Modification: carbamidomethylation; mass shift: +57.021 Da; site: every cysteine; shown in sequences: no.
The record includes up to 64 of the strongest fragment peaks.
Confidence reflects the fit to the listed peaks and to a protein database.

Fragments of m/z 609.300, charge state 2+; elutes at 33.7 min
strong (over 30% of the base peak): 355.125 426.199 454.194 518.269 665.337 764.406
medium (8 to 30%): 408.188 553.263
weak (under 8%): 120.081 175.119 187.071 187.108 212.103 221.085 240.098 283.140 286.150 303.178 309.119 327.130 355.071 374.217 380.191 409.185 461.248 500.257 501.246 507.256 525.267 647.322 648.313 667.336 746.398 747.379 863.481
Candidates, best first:
1. [Gln->pyro-Glu]-QGADVVFGSAQR: confident
PTMs: cyclisation to pyroglutamate on the N-terminus | Monoisotopic mass: 1216.5836 Da | Bond coverage: 9 of 11 | Residues the ladder does not order: Q1-A3
Labelled peaks: 120.081 [imm. F], 175.119 [y1], 187.071 [internal AD], 212.103 [a3], 240.098 [b3], 286.150 [y2-NH3], 303.178 [y2], 327.130 [a4], 355.125 [b4], 374.217 [y3], 426.199 [a5], 454.194 [b5], 461.248 [y4], 500.257 [y5-H2O], 501.246 [y5-NH3], 518.269 [y5], 525.267 [a6], 553.263 [b6], 647.322 [y6-H2O], 648.313 [y6-NH3], 665.337 [y6], 746.398 [y7-H2O], 747.379 [y7-NH3], 764.406 [y7], 863.481 [y8]

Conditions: The peptides come from proteins digested with trypsin. MS/MS on LTQ Orbitrap Elite, fragmentation by HCD.